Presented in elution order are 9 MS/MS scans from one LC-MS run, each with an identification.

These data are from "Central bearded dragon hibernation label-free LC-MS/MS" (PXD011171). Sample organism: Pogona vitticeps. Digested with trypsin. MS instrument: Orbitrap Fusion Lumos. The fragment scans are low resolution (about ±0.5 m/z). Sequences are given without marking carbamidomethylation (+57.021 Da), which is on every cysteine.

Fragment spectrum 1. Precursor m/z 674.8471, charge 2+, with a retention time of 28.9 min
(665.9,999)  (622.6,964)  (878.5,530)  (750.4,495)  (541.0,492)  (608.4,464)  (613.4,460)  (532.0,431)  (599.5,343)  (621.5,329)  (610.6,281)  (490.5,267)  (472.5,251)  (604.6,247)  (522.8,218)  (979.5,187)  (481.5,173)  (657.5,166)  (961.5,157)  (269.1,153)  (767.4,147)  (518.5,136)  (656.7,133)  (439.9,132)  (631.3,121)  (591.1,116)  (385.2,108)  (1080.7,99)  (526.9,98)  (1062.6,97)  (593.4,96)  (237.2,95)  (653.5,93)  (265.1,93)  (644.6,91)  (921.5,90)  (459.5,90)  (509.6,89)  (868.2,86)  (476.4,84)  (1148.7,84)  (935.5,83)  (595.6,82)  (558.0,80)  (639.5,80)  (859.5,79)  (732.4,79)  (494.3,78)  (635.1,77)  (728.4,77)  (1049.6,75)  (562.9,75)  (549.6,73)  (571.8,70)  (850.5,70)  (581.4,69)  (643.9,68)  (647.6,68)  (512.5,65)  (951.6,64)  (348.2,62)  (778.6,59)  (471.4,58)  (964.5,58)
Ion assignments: y(2) = 269.1, b(3) = 385.2, b(7)++ = 439.9, y(4) = 471.4, b(8)++ = 490.5, a(4) = 494.3, b(9)++ = 541.0, y(5)-H2O = 581.4, a(5) = 593.4, y(5) = 599.5, y(10)++ = 610.6, b(5) = 621.5, b(10)++ = 622.6, precursor-H2O++ = 665.9, y(6) = 728.4, b(6)-H2O = 732.4, b(6) = 750.4, a(7) = 850.5, b(7) = 878.5, a(8) = 951.6, b(8)-H2O = 961.5, y(8) = 964.5, b(8) = 979.5, b(9)-H2O = 1062.6, b(9) = 1080.7
Assignment: EVRHVEKTTYS [confident, 99%]
Chemical formula: C58H93N17O20
Monoisotopic mass: 1347.6783 Da
Backbone bonds with an ion: 8 of 10

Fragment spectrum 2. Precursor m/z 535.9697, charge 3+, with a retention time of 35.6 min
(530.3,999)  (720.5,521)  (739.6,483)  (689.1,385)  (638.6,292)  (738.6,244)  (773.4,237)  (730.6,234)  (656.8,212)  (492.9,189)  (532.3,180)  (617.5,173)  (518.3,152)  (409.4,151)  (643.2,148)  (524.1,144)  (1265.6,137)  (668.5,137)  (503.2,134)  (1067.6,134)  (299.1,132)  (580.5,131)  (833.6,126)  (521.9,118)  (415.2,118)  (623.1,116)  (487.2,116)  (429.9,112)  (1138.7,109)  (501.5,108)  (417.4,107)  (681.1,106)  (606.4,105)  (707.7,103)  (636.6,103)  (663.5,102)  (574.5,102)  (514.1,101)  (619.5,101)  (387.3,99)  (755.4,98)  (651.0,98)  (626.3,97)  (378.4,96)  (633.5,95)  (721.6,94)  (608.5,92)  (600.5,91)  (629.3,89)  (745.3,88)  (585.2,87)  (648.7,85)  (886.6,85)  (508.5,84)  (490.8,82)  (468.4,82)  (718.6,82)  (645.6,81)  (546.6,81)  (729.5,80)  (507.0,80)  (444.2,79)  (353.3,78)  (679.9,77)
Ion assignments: b(7)++ or b(11)+++ = 387.3, y(8)++ = 417.4, b(8)++ = 444.2, b(4) = 468.4, y(9)++ = 490.8, y(5)-NH3 = 518.3, precursor-H2O+++ = 530.3, b(6) = 626.3, b(12)++ = 636.6, y(12)++ = 638.6, y(6) = 663.5, y(13)++ = 689.1, y(7) = 720.5, y(7) 13C = 721.6, b(14)++ or y(14)-H2O++ = 730.6, y(14)++ = 739.6, b(7) = 773.4, y(8) = 833.6, b(8) = 886.6, y(10) = 1067.6, y(11) = 1138.7
Assignment: KTTHASFIGKSISTK [confident, 99%]
Chemical formula: C71H120N20O22
Monoisotopic mass: 1604.8886 Da
Backbone bonds with an ion: 10 of 14

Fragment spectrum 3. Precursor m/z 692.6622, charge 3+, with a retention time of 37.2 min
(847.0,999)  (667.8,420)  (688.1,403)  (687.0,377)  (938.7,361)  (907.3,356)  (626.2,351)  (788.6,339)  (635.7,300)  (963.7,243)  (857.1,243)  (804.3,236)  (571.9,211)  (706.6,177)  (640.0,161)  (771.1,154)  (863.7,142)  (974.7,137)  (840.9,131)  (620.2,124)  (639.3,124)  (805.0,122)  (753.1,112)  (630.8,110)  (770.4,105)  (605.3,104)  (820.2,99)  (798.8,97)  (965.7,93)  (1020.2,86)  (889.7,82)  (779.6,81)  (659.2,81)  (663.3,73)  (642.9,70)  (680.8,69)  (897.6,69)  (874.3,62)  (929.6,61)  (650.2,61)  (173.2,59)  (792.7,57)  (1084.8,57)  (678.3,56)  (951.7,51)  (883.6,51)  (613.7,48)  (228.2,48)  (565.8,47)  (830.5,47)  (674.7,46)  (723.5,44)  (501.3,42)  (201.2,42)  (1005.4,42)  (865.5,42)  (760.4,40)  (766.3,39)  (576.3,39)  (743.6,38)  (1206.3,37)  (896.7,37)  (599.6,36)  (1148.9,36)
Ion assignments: a(2) = 173.2, b(2) = 201.2, y(14)+++ = 571.9, y(15)+++ = 626.2, y(16)+++ = 659.2, precursor-H2O+++ = 687.0, y(11)++ = 688.1, y(12)++ = 753.1, b(13)-H2O++ = 771.1, y(13)-H2O++ or b(13)++ = 779.6, y(13)++ = 788.6, b(7) = 830.5, y(14)++ = 857.1, y(15)++ = 938.7, b(16)++ = 965.7, y(8) = 1005.4
Assignment: TVYHAEEIQCNGRSFHK [confident, 99%]
Chemical formula: C89H134N28O28S
Monoisotopic mass: 2074.9643 Da
Backbone bonds with an ion: 9 of 16

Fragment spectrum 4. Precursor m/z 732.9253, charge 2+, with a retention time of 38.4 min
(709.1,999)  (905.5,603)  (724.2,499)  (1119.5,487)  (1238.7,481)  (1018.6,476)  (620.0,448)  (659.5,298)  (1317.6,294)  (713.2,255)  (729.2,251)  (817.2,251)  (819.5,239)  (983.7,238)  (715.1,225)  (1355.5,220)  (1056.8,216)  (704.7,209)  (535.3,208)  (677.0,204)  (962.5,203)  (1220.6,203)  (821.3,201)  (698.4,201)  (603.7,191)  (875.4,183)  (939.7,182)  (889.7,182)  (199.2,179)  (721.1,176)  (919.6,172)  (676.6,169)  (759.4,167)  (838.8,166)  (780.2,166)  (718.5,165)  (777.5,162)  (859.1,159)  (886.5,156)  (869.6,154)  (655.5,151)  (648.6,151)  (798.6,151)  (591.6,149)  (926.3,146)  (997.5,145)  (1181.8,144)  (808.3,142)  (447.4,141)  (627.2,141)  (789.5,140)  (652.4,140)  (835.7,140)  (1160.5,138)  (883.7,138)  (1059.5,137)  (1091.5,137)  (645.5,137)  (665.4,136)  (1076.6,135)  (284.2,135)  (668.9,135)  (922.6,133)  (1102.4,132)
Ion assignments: a(2) = 199.2, b(3) = 284.2, b(4) = 447.4, y(11)++ = 591.6, y(12)++ = 620.0, y(13)++ = 676.6, precursor-H2O++ = 724.2, y(9) = 905.5, y(10) = 1018.6, y(11) = 1181.8, y(12) = 1238.7
Assignment: ILGYISTGKKEGAK [fairly confident, 90%]
Chemical formula: C66H113N17O20
Monoisotopic mass: 1463.8348 Da
Backbone bonds with an ion: 5 of 13

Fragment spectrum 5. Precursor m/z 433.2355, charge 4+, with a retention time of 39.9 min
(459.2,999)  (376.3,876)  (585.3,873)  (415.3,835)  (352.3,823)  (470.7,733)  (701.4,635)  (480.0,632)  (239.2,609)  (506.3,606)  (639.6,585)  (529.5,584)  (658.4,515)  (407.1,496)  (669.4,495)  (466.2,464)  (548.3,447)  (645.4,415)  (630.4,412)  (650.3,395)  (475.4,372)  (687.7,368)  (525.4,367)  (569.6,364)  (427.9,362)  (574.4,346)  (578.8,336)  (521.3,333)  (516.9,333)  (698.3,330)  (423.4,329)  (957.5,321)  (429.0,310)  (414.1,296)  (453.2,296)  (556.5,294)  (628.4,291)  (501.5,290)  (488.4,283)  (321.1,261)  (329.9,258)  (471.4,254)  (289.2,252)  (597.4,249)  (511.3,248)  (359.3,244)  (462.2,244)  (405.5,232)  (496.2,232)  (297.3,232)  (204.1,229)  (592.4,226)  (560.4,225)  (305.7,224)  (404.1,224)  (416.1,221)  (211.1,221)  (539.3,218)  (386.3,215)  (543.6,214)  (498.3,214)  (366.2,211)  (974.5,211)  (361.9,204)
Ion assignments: y(3) = 289.2, b(3) = 359.3, y(4) = 376.3, y(10)++ = 466.2, y(5) = 475.4, y(11)++ = 516.9, b(10)++ = 543.6, y(6)-H2O = 556.5, y(6) = 574.4, b(11)++ = 578.8, b(5) = 585.3, b(12)++ or y(7)-NH3 = 628.4, y(7) = 645.4, b(6) = 698.3, b(9) = 957.5
Assignment: SDRPELTSAKAVVSGGR [confident, 99%]
Chemical formula: C71H124N24O26
Monoisotopic mass: 1728.9119 Da
Backbone bonds with an ion: 10 of 16

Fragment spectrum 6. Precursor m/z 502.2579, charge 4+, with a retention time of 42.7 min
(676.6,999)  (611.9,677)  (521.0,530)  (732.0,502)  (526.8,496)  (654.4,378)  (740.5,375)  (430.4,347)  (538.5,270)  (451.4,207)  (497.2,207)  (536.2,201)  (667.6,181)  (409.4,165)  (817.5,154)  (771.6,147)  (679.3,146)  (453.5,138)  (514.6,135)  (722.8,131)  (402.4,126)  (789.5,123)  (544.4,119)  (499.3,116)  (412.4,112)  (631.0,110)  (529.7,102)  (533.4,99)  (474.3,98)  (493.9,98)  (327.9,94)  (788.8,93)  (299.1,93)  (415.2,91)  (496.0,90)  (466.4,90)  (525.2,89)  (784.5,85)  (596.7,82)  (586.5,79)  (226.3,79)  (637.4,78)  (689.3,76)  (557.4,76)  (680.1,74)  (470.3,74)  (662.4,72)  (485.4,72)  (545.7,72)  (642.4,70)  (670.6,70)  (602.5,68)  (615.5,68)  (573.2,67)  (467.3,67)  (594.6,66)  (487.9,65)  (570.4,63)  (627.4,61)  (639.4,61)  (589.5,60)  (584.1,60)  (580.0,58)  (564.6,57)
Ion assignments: y(3) = 402.4, b(4) = 430.4, b(8)++ = 466.4, y(7)++ = 474.3, y(4) = 533.4, y(8)++ = 538.5, y(9)++ = 611.9, b(6)-H2O = 637.4, y(5) = 662.4, y(10)++ = 676.6, y(11)++ = 740.5, b(7) = 784.5, y(12)++ = 788.8
Assignment: KTTVPQEFQREEMVQR [confident, 99%]
Chemical formula: C85H140N26O28S
Monoisotopic mass: 2005.0051 Da
Backbone bonds with an ion: 9 of 15

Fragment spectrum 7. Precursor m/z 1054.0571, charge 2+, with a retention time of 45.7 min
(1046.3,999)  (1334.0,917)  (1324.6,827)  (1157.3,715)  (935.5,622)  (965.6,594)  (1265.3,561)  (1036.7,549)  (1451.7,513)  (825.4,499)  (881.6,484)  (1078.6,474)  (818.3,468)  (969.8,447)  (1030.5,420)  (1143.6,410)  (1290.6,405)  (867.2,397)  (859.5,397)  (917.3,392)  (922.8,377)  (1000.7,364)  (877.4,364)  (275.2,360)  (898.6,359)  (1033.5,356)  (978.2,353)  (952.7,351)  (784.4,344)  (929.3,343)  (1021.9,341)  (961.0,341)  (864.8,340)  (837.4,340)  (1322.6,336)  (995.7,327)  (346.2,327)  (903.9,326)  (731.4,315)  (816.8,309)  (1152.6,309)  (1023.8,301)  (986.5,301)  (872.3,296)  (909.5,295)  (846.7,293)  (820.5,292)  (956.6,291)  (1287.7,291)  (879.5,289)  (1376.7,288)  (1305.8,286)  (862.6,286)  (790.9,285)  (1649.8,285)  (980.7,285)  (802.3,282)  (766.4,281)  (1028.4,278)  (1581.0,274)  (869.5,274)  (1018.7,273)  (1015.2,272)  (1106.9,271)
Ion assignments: y(3) = 275.2, y(4) = 346.2, y(8) = 731.4, b(7)-H2O = 766.4, b(7) = 784.4, y(15)++ = 790.9, y(9) = 818.3, b(16)++ or b(8)-NH3 = 881.6, b(8) = 898.6, b(18)++ = 952.7, y(10) = 965.6, y(19)++ = 1018.7, y(11) = 1078.6, y(13)-H2O = 1305.8, b(12) = 1376.7, y(14) = 1451.7
Assignment: AVNQDKKNMLFSGTNIAAGK [fairly confident, 90%]
Chemical formula: C90H151N27O29S
Monoisotopic mass: 2106.0892 Da
Backbone bonds with an ion: 12 of 19

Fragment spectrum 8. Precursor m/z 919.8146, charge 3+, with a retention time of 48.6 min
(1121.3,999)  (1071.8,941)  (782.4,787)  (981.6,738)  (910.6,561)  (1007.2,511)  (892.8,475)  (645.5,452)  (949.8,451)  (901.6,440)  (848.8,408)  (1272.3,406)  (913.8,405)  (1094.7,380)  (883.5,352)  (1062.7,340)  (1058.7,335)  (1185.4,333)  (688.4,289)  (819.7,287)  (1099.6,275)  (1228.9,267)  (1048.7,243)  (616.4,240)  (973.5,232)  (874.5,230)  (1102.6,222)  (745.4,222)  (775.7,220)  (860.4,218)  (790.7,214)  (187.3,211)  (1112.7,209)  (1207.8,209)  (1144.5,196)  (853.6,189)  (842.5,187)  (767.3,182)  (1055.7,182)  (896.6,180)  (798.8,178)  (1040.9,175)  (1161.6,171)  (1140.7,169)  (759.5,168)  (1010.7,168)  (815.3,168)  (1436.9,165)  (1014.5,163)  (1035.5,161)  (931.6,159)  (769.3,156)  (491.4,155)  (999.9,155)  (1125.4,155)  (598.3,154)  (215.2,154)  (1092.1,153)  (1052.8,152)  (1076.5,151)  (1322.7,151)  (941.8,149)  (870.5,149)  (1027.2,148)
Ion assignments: a(2) = 187.3, b(2) = 215.2, y(9)++ = 491.4, b(6)-H2O = 598.3, b(6) = 616.4, y(6) = 645.5, b(7) = 745.4, y(7) = 782.4, y(21)+++ or y(14)-NH3++ = 790.7, b(8)-H2O = 842.5, y(23)+++ = 848.8, b(8) = 860.4, y(16)++ = 892.8, y(8) = 910.6, precursor-H2O+++ = 913.8, y(17)++ = 949.8, b(9) = 973.5, y(9) = 981.6, y(18)++ = 1007.2, y(19)++ = 1071.8, y(10) = 1094.7, y(20)++ = 1121.3, b(11)-NH3 = 1144.5, b(11) = 1161.6, y(21)++ = 1185.4, y(11) = 1207.8, y(22)++ = 1228.9, y(23)++ = 1272.3, y(12) = 1322.7, y(13) = 1436.9
Assignment: TLSSKVEDLSTCNDLIAKHGTALQR [confident, 99%]
Chemical formula: C115H197N35O41S
Monoisotopic mass: 2756.4127 Da
Backbone bonds with an ion: 17 of 24

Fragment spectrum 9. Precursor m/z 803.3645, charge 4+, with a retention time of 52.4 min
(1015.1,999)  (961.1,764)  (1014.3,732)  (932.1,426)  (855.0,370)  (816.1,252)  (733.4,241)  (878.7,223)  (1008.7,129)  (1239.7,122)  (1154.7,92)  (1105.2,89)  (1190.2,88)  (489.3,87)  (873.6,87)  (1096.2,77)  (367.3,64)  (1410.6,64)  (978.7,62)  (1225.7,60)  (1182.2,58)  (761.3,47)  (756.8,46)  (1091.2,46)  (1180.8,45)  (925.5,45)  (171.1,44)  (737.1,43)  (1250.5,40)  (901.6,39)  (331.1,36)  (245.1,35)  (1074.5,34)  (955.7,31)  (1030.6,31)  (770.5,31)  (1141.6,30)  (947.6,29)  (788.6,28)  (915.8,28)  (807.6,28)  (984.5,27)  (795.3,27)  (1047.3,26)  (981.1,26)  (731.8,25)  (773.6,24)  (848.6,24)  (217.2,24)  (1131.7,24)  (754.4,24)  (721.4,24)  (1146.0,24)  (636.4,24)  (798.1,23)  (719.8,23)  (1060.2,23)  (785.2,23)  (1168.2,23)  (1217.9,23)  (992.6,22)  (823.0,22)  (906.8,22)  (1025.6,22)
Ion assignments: b(2) = 171.1, y(4)++ = 245.1, b(3) = 331.1, y(6)++ = 367.3, y(4) = 489.3, y(5) = 636.4, y(6) = 733.4, b(8)-H2O = 785.2, y(14)++ = 816.1, b(15)++ or y(22)+++ = 855.0, y(15)++ = 873.6, y(23)+++ = 878.7, y(24)+++ = 932.1, y(25)+++ = 961.1, y(26)+++ = 1014.3, y(9) = 1030.6, b(19)++ = 1091.2, b(21)++ = 1190.2, b(22)++ = 1239.7
Assignment: AVCSCAPGYRLDDDQRGCVPTVPFPCGR [confident, 99%]
Chemical formula: C133H208N42O43S4
Monoisotopic mass: 3209.4263 Da
Backbone bonds with an ion: 11 of 27